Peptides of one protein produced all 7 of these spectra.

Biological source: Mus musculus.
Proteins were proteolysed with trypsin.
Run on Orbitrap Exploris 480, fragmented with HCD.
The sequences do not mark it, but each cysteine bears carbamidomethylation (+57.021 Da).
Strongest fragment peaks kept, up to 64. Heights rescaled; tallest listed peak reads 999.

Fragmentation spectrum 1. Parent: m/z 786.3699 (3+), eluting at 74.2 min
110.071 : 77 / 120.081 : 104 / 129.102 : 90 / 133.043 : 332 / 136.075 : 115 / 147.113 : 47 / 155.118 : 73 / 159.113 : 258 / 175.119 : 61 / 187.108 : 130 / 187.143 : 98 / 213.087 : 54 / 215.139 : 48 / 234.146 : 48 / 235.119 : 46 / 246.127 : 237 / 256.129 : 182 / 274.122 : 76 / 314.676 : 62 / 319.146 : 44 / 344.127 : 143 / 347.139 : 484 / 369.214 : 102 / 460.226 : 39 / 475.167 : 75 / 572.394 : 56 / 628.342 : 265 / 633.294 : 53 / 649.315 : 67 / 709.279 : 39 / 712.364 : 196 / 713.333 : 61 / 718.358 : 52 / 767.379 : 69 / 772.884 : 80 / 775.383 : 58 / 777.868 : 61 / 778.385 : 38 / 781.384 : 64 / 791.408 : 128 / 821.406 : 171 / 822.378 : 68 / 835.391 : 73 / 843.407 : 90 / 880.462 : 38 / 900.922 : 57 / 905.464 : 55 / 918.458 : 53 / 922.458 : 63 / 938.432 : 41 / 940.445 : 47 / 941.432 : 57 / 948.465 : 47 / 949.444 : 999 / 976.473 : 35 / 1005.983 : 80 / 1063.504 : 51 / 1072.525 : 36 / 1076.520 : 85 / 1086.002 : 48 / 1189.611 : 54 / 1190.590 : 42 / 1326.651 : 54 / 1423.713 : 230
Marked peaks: y1 +K (147.113), y2 +S (234.146), y4^2+ +EQ (246.127), y6 +SA (649.315), y8 +AD (835.391), y9 +L (948.465), y10 +Q (1076.520), y11 +I (1189.611), y12 +H (1326.651), y13 +P (1423.713), y13^2+ (712.364), y15^2+ +MM (843.407), y16^2+ +D (900.922), y17^2+ +P (949.444), y18^2+ +I (1005.983), y19^2+ +C (1086.002), b2 +SV (187.108), b3 +C (347.139), b4 +I (460.226), y1-H2O (129.102), y17-H2O^2+ (940.445), a2 (159.113), a3 (319.146), int(PD) (213.087), int(PH) (235.119), int(CI) (274.122), int(PDM) (344.127), int(PDMM) (475.167), int(PDMMPH) (709.279), imm(H) (110.071), imm(C(cam)) (133.043)
Candidate sequences:
1) SVCIPDMMPHIQLADSAEQSK | 0.99

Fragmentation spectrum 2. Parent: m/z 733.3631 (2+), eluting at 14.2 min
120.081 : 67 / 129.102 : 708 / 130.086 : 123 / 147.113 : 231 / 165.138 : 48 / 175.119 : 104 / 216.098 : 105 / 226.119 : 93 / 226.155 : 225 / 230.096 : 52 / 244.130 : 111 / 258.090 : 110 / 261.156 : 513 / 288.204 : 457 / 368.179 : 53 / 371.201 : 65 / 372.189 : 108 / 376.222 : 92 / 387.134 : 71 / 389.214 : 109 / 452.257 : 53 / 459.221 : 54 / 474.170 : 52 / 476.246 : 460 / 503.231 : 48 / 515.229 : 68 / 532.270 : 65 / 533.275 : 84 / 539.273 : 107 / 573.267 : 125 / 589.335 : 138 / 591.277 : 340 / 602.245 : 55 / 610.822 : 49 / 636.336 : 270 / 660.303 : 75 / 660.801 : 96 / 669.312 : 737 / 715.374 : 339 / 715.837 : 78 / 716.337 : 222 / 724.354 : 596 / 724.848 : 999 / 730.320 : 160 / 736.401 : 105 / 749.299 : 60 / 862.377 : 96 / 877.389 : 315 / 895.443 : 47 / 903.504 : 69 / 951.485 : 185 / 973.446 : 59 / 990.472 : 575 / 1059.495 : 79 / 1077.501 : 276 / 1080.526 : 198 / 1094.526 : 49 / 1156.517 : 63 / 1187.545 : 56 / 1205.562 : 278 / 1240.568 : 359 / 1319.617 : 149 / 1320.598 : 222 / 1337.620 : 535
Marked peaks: y1 +K (147.113), y2 +N (261.156), y3 +Q (389.214), y4 +S (476.246), y5 +L (589.335), y6 +F (736.401), y8 +SQ (951.485), y9 +E (1080.526), y10 +C (1240.568), y11 +P (1337.620), y11^2+ (669.312), b2 +KP (226.155), b4 +CE (515.229), b6 +SQ (730.320), b7 +F (877.389), b8 +L (990.472), b9 +S (1077.501), b10 +Q (1205.562), b11 +N (1319.617), b11^2+ (660.303), y1-H2O (129.102), y1-NH3 (130.086), y2-NH3 (244.130), y3-NH3 (372.189), y4-NH3 (459.221), y11-NH3 (1320.598), y11-NH3^2+ (660.801), b3-H2O (368.179), b8-NH3 (973.446), b9-H2O (1059.495), b10-H2O (1187.545), parent-H2O^2+ (724.354), parent-NH3^2+ (724.848), int(SQ) (216.098), int(PC-CO) (230.096), int(PC) (258.090), int(PCE) (387.134), imm(F) (120.081)
Candidate sequences:
1) KPCESQFLSQNK | 0.99

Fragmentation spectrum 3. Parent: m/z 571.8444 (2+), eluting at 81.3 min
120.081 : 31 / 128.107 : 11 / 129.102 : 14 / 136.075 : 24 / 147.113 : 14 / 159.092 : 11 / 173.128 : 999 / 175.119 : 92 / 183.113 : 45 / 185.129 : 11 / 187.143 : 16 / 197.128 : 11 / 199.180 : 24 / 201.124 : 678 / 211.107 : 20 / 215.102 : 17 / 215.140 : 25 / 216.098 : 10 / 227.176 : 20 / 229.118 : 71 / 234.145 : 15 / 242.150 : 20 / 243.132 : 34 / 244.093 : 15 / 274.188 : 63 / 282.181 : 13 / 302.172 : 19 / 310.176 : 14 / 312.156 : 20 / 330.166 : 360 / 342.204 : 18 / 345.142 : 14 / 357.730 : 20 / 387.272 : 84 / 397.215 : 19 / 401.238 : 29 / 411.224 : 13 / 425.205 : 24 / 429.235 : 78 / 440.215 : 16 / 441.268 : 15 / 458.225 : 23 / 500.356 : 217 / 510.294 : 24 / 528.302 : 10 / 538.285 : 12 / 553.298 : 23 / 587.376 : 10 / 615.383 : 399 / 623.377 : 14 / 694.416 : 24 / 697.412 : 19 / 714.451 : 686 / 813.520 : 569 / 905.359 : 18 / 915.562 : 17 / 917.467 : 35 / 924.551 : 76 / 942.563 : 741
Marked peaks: y1 +R (175.119), y2 +V (274.188), y3 +L (387.272), y4 +L (500.356), y5 +D (615.383), y6 +V (714.451), y6^2+ (357.730), y7 +V (813.520), y8 +E (942.563), b2 +SL (201.124), b3 +E (330.166), b4 +V (429.235), b5 +V (528.302), y8-H2O (924.551), b2-H2O (183.113), b3-H2O (312.156), b4-H2O (411.224), b5-H2O (510.294), a2 (173.128), a3 (302.172), a4 (401.238), int(LL-CO) (199.180), int(EV-H2O) (211.107), int(VD) (215.102), int(LE-CO) (215.140), int(LL) (227.176), int(EV) (229.118), int(LE) (243.132), int(LEV) (342.204), int(LEVV) (441.268)
Candidate sequences:
1) SLEVVDLLVR | 0.99

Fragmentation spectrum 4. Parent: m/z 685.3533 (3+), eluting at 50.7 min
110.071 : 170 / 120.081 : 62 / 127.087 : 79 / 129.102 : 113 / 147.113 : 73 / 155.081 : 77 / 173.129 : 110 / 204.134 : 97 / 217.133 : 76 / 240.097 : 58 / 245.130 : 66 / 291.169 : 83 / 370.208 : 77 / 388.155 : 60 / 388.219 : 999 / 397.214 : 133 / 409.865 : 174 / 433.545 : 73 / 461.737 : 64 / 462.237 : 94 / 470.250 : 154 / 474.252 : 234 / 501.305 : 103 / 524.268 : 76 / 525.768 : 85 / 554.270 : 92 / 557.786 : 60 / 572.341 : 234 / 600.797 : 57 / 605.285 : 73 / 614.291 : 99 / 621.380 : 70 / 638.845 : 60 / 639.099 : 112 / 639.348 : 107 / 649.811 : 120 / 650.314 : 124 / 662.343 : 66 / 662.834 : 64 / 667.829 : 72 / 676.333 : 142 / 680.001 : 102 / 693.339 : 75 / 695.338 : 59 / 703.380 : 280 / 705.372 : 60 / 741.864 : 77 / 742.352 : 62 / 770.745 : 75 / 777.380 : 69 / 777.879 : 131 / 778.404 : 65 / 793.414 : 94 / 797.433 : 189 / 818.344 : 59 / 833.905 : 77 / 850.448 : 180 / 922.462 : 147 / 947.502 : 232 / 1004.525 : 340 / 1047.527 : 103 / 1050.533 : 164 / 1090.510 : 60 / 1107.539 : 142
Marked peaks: y1 +K (147.113), y2 +G (204.134), y3 +S (291.169), y4 +P (388.219), y5 +I (501.305), y6 +A (572.341), y7 +M (703.380), y8 +F (850.448), y9 +P (947.502), y9^2+ (474.252), y10 +G (1004.525), b5 (621.380), b7 +GD (793.414), b7^2+ (397.214), b8 +E (922.462), b8^2+ (461.737), b9 +Q (1050.533), b9^2+ (525.768), b10 +G (1107.539), b10^2+ (554.270), b12^2+ +PF (676.333), b13^2+ +M (741.864), b14^2+ +A (777.380), b15^2+ +I (833.905), y1-H2O (129.102), y4-H2O (370.208), y11-H2O^2+ (557.786), b10-NH3 (1090.510), b12-NH3^2+ (667.829), int(GP-CO) (127.087), int(GP) (155.081), int(PF-CO) (217.133), int(PF) (245.130), imm(H) (110.071), imm(F) (120.081)
Candidate sequences:
1) HKEILGDEQGPFMAIPSGK | 0.99

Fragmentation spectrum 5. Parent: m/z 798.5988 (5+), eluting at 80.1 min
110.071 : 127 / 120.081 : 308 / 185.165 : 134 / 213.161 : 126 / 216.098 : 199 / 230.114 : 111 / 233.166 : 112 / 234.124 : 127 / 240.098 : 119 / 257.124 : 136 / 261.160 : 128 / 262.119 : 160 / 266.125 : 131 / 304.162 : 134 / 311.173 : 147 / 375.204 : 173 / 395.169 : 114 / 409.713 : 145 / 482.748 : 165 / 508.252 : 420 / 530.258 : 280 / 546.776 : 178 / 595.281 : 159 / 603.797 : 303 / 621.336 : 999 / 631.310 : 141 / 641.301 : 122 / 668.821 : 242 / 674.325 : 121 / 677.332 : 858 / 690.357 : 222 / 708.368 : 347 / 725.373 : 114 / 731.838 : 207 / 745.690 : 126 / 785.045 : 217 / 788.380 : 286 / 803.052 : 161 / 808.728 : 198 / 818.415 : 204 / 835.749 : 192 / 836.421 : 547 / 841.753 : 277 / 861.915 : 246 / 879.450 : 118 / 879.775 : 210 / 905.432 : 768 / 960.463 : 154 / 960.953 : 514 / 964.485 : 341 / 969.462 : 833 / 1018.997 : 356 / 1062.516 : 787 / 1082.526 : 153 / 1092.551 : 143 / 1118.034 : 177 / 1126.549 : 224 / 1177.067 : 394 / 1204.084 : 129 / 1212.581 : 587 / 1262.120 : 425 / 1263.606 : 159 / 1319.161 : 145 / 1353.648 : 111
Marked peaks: y2 +ER (304.162), y4 +PE (530.258), y5 +T (631.310), y9 (1082.526), y11^2+ +QH (674.325), y12^2+ +D (731.838), y13^2+ +L (788.380), y14^2+ +F (861.915), y15^2+ +S (905.432), y16^2+ +Q (969.462), y17^2+ +V (1018.997), y18^2+ +S (1062.516), y19^2+ +Q (1126.549), y20^2+ +T (1177.067), y20^3+ (785.045), y21^2+ +A (1212.581), y21^3+ (808.728), y22^2+ +V (1262.120), y22^3+ (841.753), y23^3+ +I (879.450), b2 +HQ (266.125), b3 +E (395.169), b4 +L (508.252), b5 +L (621.336), b5^2+ (311.173), b6 +S (708.368), b7 +Q (836.421), b8 +Q (964.485), b8^2+ (482.748), b9 +Q (1092.551), b9^2+ (546.776), b10^2+ +N (603.797), b11 +F (1353.648), b11^2+ (677.332), y16-H2O^2+ (960.463), y16-NH3^2+ (960.953), y19-NH3^2+ (1118.034), y21-NH3^2+ (1204.084), b6-H2O (690.357), b7-H2O (818.415), b7-H2O^2+ (409.713), b10-NH3^2+ (595.281), b11-NH3^2+ (668.821), int(IV-CO) (185.165), int(IV) (213.161), int(SQ) (216.098), int(TQ) (230.114), int(FI-CO) (233.166), int(NF-CO) (234.124), int(QQ) (257.124), int(FI) (261.160), int(NF) (262.119), int(NFI) (375.204), imm(H) (110.071), imm(F) (120.081)
Candidate sequences:
1) HQELLSQQQNFIVATQSVQSFLDQHSHNLTPEER | 0.99

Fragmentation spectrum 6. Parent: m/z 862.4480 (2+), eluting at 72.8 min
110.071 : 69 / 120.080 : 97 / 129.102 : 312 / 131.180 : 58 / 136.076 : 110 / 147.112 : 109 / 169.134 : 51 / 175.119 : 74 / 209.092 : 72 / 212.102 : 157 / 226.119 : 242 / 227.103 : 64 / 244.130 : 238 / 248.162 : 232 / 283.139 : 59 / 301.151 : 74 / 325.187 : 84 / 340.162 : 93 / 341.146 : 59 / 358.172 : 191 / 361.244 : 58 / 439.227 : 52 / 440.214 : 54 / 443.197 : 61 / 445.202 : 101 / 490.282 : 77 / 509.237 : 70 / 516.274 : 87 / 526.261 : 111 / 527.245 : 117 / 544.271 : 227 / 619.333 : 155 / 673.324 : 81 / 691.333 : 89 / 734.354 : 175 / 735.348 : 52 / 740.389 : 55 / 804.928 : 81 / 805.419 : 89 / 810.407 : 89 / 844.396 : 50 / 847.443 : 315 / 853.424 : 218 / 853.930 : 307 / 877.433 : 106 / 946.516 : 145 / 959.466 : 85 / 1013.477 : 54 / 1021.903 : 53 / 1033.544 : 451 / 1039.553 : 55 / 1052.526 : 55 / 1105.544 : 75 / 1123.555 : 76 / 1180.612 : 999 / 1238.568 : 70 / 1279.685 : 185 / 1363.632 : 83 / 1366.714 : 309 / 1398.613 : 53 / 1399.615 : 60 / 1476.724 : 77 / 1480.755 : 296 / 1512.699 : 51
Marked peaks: y1 +K (147.112), y2 +T (248.162), y3 +I (361.244), y4 +E (490.282), y5 +E (619.333), y6 +D (734.354), y7 +L (847.443), y8 +V (946.516), y9 +S (1033.544), y10 +F (1180.612), y11 +V (1279.685), y12 +S (1366.714), y13 +N (1480.755), y14^2+ +K (804.928), b2 +DK (244.130), b3 +N (358.172), b4 +S (445.202), b5 +V (544.271), b6 +F (691.333), b8 +SV (877.433), b8^2+ (439.227), b10 +LD (1105.544), b12 +EE (1363.632), b13 +I (1476.724), y1-H2O (129.102), b2-H2O (226.119), b2-NH3 (227.103), b3-H2O (340.162), b3-NH3 (341.146), b5-H2O (526.261), b5-NH3 (527.245), b6-H2O (673.324), parent-H2O^2+ (853.424), parent-NH3^2+ (853.930), int(NSV-H2O) (283.139), int(NSV) (301.151), imm(F) (120.080)
Candidate sequences:
1) DKNSVFSVLDEEITK | 0.90

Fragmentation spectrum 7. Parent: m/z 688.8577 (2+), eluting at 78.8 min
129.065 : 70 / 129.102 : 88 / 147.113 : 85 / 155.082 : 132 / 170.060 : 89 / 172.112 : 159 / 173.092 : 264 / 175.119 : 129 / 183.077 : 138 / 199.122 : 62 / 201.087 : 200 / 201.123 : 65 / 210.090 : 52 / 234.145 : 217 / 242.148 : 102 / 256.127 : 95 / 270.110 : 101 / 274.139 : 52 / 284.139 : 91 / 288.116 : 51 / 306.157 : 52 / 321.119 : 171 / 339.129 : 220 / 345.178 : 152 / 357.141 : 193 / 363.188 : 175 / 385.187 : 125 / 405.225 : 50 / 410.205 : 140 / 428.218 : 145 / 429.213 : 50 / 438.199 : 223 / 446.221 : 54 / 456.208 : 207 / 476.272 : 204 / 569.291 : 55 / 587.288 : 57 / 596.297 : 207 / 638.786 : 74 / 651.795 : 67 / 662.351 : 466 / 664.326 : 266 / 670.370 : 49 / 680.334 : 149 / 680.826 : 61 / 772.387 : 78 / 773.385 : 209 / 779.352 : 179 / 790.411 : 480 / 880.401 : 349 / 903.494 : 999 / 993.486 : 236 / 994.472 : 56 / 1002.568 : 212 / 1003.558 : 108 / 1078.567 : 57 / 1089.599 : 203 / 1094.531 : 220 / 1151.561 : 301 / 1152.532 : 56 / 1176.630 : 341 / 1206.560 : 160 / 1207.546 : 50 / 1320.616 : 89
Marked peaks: y1 +K (147.113), y2 +S (234.145), y3 +E (363.188), y4 +L (476.272), y5 +W (662.351), y6 +Q (790.411), y7 +L (903.494), y8 +V (1002.568), y9 +S (1089.599), y10 +S (1176.630), b2 +EA (201.087), b3 +S (288.116), y1-H2O (129.102), y3-H2O (345.178), y6-NH3 (773.385), b2-H2O (183.077), b3-H2O (270.110), b4-H2O (357.141), b5-H2O (456.208), b6-H2O (569.291), a2 (173.092), int(LQ) (242.148), int(SSV) (274.139), int(WLE) (429.213)
Candidate sequences:
1) EASSVLQWLESK | 0.99

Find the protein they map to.
Microtubule-actin cross-linking factor 1, isoforms 1/2/3/4 (Macf1, Q9QXZ0).